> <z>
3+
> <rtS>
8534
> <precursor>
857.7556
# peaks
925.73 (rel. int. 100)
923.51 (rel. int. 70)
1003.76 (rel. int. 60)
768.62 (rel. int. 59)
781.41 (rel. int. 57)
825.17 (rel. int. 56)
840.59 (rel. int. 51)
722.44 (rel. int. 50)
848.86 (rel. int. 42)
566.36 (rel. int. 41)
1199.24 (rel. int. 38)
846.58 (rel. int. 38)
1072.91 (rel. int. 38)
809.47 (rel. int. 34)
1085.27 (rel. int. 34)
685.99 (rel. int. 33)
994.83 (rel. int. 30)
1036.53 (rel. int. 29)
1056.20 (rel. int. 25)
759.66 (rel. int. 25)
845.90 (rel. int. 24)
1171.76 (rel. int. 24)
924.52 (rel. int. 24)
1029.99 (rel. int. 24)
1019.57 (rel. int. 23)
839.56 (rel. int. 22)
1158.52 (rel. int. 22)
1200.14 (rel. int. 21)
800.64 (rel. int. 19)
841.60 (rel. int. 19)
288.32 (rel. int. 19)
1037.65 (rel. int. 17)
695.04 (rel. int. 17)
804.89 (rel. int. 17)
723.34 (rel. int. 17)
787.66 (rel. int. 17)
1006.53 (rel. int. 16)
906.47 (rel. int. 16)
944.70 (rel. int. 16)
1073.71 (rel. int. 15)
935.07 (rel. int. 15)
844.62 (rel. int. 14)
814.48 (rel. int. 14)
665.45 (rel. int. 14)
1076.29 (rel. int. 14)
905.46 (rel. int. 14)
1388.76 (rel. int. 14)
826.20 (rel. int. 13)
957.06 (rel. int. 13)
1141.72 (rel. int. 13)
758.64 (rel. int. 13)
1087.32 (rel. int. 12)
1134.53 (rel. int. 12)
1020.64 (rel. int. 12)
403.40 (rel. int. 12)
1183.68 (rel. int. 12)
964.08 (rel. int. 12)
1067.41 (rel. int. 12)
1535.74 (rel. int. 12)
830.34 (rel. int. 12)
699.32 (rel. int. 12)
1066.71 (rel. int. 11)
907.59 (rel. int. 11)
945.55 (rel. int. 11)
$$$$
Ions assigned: 288.32 (y2 +IR); 403.40 (y3 +D); 566.36 (y4 +Y); 665.45 (y5 +V); 722.44 (y6 +G); 809.47 (y7 +S); 923.51 (y8 +N); 1036.53 (y9 +I); 1183.68 (y10 +F); 814.48 (y14(2+)); 964.08 (y17(2+) +ANN); 830.34 (b8); 1158.52 (b11 +NTL); 1388.76 (b13 +TE); 695.04 (b13(2+)); 1535.74 (b14 +F); 768.62 (b14(2+)); 825.17 (b15(2+) +I); 925.73 (b17(2+) +NS); 1003.76 (b19(2+) +GV); 1085.27 (b20(2+) +Y); 1199.24 (b22(2+) +DI); 905.46 (y8-H2O); 906.47 (y8-NH3); 1019.57 (y9-NH3); 699.32 (b7-NH3); 685.99 (b13-H2O(2+)); 1076.29 (b20-H2O(2+)); 723.34 (y6+i); 907.59 (y8-NH3+i); 924.52 (y8+i); 1020.64 (y9-NH3+i); 1037.65 (y9+i)
Matches: {"LVC[Carbamidomethyl]ASNANNTLTEFINSGVYDIR": 0.99}
PTMs: carbamidomethylation on C3
Elemental formula: C110H175N31O38S
Calculated monoisotopic mass: 2570.2435 Da
Intensity explained: 58%
Bond coverage: 14 of 22
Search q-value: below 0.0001
Neutral mass: 2570.245 Da

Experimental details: The sample analysed here came from Magallana gigas. Experimental condition: material: gill mitochondria; extract: phosphoprotein-enriched mitochondrial proteins. Proteolytic enzyme: trypsin. Acquired with CID fragmentation. The fragment scans are low resolution (about ±0.5 m/z).